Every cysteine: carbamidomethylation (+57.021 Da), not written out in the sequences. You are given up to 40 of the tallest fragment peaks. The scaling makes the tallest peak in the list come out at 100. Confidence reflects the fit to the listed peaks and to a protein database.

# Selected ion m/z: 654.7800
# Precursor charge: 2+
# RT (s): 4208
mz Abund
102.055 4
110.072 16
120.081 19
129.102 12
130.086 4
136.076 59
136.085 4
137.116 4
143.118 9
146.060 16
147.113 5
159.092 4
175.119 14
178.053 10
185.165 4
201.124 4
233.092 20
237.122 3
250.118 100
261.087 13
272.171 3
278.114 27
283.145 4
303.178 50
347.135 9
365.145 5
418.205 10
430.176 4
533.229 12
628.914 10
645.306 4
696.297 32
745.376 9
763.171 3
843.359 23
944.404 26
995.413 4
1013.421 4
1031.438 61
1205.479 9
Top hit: NYSTFYDDQR
Certainty: 0.99
Modifications: none | Calculated mass: 1307.5418 Da | Precursor mass error: +2.8 ppm | Taxon: Homo sapiens | Observed mass: 1307.545 Da | Residues the ladder does not order: N1-Y2
Annotation: imm F 120.081, imm Y 136.076, y1+ 175.119, a2+ 250.118, b2-NH3+ 261.087, b2+ 278.114, y2+ 303.178, b3-H2O+ 347.135, b3+ 365.145, y3+ 418.205, y4+ 533.229, y5+ 696.297, y6+ 843.359, y7+ 944.404, y8-H2O+ 1013.421, y8+ 1031.438

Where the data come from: The specimen is from Homo sapiens. Sample details: material: formalin-fixed paraffin-embedded tumor tissue; clinical group: diffuse large B-cell lymphoma; mixed: patient tumor and super-SILAC cell line standard; extract: tryptic peptides, strong anion exchange fractionation. Acquired with HCD fragmentation.